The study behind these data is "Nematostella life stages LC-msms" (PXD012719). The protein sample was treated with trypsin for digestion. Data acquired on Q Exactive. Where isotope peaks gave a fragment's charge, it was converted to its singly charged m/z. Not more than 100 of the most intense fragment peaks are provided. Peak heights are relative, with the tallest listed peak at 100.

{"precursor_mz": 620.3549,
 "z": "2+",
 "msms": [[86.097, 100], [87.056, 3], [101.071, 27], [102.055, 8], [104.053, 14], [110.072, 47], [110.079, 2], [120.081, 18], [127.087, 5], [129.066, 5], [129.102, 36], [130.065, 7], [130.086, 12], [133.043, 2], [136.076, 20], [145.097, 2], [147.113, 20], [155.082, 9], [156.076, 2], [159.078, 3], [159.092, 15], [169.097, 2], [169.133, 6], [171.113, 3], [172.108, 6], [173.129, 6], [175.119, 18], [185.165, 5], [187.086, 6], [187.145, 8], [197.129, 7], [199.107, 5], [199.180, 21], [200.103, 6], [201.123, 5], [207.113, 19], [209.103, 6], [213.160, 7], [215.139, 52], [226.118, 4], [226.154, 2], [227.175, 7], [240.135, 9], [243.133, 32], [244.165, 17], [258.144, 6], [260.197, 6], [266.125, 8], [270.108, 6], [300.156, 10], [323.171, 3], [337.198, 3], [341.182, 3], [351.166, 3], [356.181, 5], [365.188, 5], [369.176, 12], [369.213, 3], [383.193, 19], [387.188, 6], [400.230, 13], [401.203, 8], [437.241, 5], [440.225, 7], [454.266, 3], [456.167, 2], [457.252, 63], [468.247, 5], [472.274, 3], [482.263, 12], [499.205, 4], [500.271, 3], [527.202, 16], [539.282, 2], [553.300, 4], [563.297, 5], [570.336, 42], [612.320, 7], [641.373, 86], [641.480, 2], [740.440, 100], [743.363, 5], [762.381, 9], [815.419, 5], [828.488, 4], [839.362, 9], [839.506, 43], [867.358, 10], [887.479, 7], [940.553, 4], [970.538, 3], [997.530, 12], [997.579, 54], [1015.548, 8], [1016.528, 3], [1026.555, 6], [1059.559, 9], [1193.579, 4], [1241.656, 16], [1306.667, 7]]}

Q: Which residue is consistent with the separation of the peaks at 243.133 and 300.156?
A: For a gap of 57.023, the match is glycine (G), with residue mass 57.021.

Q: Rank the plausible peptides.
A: LEGTVVAIGPGAR, firm, 99%

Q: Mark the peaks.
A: 86.097 -> Imm-L/I; 740.440 -> y8; 641.373 -> y7; 457.252 -> y5; 997.579 -> y11; 215.139 -> a2; 839.506 -> y9; 570.336 -> y6; 243.133 -> b2; 101.071 -> int GA-CO; 383.193 -> b4-H2O; 175.119 -> y1; 400.230 -> y4; 482.263 -> b5-H2O; 300.156 -> b3; 240.135 -> int GTV-H2O; 155.082 -> int GP; 102.055 -> Imm-E; 401.203 -> b4; 440.225 -> y5-NH3; 258.144 -> int GTV; 173.129 -> int TV-CO; 387.188 -> int EGTV; 201.123 -> int TV; 129.066 -> int GA; 127.087 -> int GP-CO; 226.118 -> int PGA; 940.553 -> y10; 171.113 -> int VA; 159.078 -> int GT; 500.271 -> b5; 472.274 -> a5